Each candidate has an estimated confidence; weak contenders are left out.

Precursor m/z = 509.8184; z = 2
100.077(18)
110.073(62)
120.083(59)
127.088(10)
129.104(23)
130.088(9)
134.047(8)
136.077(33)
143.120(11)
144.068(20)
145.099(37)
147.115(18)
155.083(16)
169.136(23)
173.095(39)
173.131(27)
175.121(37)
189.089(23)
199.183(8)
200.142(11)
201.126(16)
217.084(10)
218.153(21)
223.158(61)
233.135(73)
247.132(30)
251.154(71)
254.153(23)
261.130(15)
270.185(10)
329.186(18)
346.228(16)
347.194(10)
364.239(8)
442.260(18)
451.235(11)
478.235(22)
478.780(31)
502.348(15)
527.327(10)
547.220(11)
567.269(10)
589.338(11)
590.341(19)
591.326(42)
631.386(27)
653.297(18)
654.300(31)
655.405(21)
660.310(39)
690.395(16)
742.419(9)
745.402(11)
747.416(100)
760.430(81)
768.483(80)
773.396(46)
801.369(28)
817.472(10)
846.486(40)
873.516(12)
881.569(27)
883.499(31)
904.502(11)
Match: HLLNVPLGR
Confidence: strong, 95%
Backbone bonds with an ion: 4 of 8 | Observed mass: 1017.622 Da
What each peak is:
110.073: immonium H
175.121: y1
223.158: a2
251.154: b2
346.228: b3-H2O
364.239: b3
768.483: y7
881.569: y8
Looks chimeric with: ATVGVLMEAK (2+, m/z 509.79): y1 147.115, b2 173.095, y2 218.153, b4 329.186, y3 347.194, y5 591.326, y6 690.395, y7 747.416, y8 846.486

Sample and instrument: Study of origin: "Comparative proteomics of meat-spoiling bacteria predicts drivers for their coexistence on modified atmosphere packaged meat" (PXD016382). Sample conditions: material: bacterial cells; medium: meat simulation medium; time: exponential growth phase. Protease for the digest: trypsin. Measured on Q Exactive HF-X (HCD).